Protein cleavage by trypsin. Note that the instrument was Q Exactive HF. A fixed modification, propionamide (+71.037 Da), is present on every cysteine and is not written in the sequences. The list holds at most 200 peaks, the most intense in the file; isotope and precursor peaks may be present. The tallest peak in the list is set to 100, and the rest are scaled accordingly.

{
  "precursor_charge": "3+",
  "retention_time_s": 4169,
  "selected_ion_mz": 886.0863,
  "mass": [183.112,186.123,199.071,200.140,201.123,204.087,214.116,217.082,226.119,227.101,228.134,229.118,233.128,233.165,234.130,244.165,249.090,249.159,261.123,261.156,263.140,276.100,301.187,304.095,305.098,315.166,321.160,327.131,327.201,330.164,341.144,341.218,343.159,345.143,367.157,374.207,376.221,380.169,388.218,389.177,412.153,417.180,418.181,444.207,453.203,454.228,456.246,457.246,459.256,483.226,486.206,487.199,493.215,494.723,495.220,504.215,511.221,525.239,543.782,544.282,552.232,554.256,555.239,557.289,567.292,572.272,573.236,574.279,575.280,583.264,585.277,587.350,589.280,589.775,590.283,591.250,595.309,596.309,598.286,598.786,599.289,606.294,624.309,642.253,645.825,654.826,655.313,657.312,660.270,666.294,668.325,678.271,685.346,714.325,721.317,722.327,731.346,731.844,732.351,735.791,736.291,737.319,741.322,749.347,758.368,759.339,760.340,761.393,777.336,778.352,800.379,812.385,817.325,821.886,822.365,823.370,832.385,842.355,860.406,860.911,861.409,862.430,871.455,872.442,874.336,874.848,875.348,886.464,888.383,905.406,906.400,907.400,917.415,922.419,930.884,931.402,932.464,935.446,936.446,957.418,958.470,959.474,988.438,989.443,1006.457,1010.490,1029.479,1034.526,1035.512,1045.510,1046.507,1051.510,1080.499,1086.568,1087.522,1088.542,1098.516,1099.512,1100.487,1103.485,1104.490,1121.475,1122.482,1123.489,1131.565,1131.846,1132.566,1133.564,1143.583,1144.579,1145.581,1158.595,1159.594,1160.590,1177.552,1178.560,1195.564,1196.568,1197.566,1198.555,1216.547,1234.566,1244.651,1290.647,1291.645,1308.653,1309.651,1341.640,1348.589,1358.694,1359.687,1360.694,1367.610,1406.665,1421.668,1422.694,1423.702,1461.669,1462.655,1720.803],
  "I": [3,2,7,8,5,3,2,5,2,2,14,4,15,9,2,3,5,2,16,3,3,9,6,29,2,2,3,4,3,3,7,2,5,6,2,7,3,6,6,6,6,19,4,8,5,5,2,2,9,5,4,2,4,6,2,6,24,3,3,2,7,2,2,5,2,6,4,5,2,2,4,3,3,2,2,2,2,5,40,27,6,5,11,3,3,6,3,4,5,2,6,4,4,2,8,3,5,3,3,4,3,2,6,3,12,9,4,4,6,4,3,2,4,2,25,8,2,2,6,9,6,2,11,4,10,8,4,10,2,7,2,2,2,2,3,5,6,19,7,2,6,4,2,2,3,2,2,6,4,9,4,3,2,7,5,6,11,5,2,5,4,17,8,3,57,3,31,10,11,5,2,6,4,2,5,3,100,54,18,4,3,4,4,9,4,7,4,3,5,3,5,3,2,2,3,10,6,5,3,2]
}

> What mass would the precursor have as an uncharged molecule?
Take the m/z, subtract 1.00728, multiply what remains by 3, and you get 2655.237 Da.

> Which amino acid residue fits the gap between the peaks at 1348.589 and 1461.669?
The step is 113.080; leucine or isoleucine (L/I) has residue mass 113.084 and matches it.

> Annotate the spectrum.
{"244.165": "y(2) +PK", "301.187": "y(3) +G", "388.218": "y(4) +S", "459.256": "y(5) +A", "574.279": "y(6) +D", "721.317": "y(7) +M(+15.99)", "822.365": "y(8) +T", "935.446": "y(9) +L", "1098.516": "y(10) +Y", "1195.564": "y(11) +P", "598.286": "y(11)++", "1308.653": "y(12) +L", "654.826": "y(12)++", "1422.694": "y(13) +N", "304.095": "b(2) +CE", "417.180": "b(3) +L", "504.215": "b(4) +S", "591.250": "b(5) +S", "678.271": "b(6) +S", "777.336": "b(7) +V", "905.406": "b(8) +Q", "1006.457": "b(9) +T", "1121.475": "b(10) +D", "1234.566": "b(11) +I", "1348.589": "b(12) +N", "1461.669": "b(13) +L", "758.368": "y(8)-CH4SO", "871.455": "y(9)-CH4SO", "1080.499": "y(10)-H2O", "1131.565": "y(11)-CH4SO", "1177.552": "y(11)-H2O", "589.280": "y(11)-H2O++", "1244.651": "y(12)-CH4SO", "1290.647": "y(12)-H2O", "645.825": "y(12)-H2O++", "1358.694": "y(13)-CH4SO", "486.206": "b(4)-H2O", "573.236": "b(5)-H2O", "660.270": "b(6)-H2O", "759.339": "b(7)-H2O", "888.383": "b(8)-NH3", "988.438": "b(9)-H2O", "1216.547": "b(11)-H2O", "276.100": "a(2)", "749.347": "a(7)", "183.112": "LS-H2O internal", "199.071": "TD-H2O internal", "200.140": "VQ-CO internal", "201.123": "LS internal", "217.082": "TD internal", "228.134": "VQ internal", "229.118": "DI internal", "233.128": "PY-CO internal", "249.090": "TM(+15.99) internal", "261.123": "PY internal", "315.166": "SVQ internal", "330.164": "ELS internal", "341.218": "INL internal", "343.159": "DIN internal", "374.207": "LPY internal", "444.207": "VQTD internal", "456.246": "DINL internal", "525.239": "YLTM(+15.99) internal", "737.319": "PYLTM(+15.99)D internal", "234.130": "PY-CO internal isotope", "305.098": "b(2) isotope", "418.181": "b(3) isotope", "575.280": "y(6) isotope", "598.786": "y(11)++ isotope", "599.289": "y(11)++ 2nd isotope", "722.327": "y(7) isotope", "760.340": "b(7)-H2O isotope", "823.370": "y(8) isotope", "936.446": "y(9) isotope", "989.443": "b(9)-H2O isotope", "1099.512": "y(10) isotope", "1122.482": "b(10) isotope", "1123.489": "b(10) 2nd isotope", "1132.566": "y(11)-CH4SO isotope", "1133.564": "y(11)-CH4SO 2nd isotope", "1178.560": "y(11)-H2O isotope", "1196.568": "y(11) isotope", "1197.566": "y(11) 2nd isotope", "1291.645": "y(12)-H2O isotope", "1309.651": "y(12) isotope", "1359.687": "y(13)-CH4SO isotope", "1360.694": "y(13)-CH4SO 2nd isotope", "1423.702": "y(13) isotope"}

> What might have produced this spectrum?
CELSSSVQTDINLPYLTM(+15.99)DASGPK (confidence 0.99)

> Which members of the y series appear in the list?
y2, y3, y4, y5, y6, y7, y8, y9, y10, y11, y12 and y13.

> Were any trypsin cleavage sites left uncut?
None were missed.

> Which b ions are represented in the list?
b2, b3, b4, b5, b6, b7, b8, b9, b10, b11, b12 and b13.

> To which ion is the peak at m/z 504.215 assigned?
The ion at m/z 504.215 is b(4), corresponding to the first 4 residues (CELS), charge 1+.